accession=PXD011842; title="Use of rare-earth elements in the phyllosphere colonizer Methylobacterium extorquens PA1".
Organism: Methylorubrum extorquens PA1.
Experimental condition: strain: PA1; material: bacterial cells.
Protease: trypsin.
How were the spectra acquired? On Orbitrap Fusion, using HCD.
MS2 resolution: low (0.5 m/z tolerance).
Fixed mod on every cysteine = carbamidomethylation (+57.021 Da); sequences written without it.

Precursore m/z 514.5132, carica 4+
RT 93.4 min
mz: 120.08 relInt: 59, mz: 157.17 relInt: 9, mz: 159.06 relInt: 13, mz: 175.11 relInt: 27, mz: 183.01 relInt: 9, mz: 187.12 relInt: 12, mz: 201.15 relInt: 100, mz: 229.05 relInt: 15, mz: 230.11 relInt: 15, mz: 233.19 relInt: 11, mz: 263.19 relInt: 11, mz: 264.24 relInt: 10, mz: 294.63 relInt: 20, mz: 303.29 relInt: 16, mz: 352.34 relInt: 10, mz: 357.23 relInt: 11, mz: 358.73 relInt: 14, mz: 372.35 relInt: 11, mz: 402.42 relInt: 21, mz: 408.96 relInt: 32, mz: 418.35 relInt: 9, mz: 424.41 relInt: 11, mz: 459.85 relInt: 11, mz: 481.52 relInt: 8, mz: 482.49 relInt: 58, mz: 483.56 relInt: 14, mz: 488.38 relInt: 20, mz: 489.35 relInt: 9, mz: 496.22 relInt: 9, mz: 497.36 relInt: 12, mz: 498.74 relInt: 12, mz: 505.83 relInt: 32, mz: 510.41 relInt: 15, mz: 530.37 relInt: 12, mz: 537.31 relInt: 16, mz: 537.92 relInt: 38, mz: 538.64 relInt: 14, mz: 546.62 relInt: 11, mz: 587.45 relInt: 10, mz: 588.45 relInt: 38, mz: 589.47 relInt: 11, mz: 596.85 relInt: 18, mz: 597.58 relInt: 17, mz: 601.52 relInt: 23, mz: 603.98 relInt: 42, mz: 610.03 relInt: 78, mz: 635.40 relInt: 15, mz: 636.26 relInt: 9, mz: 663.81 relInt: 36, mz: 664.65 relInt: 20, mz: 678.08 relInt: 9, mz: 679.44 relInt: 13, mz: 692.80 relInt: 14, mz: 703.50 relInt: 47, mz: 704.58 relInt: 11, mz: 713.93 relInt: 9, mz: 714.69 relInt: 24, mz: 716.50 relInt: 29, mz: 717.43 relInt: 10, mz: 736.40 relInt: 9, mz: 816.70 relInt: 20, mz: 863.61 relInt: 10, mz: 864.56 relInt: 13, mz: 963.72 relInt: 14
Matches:
- DLSRDEFTQFLDWVKR: 0.99
Chemical formula: C93H139N25O28
Monoisotopic mass: 2054.0221 Da
Error: +0.8 ppm
Source protein: A alpha-helical domain with a conserved ER moti (BK022_10330, A0A1S1P4Z6)
Precursor neutral mass: 2054.024 Da
Order not fixed by the main ion series: D1-L2, S3-D5
Labelled peaks: 120.08 = Imm-F; 157.17 = y(1)-H2O; 159.06 = Imm-W; 175.11 = y(1); 201.15 = a(2); 229.05 = b(2); 303.29 = y(2); 358.73 = b(6)(2+) or y(8)-H2O(3+); 402.42 = y(3); 408.96 = y(6)(2+); 482.49 = y(7)(2+) or b(8)(2+); 510.41 = prec-H2O(4+); 546.62 = y(8)(2+); 587.45 = b(5); 588.45 = y(4); 589.47 = y(4)+i; 596.85 = y(9)(2+); 610.03 = y(14)(3+); 703.50 = y(5); 704.58 = y(5)+i; 716.50 = b(6); 717.43 = b(6)+i; 816.70 = y(6); 863.61 = b(7); 963.72 = y(7)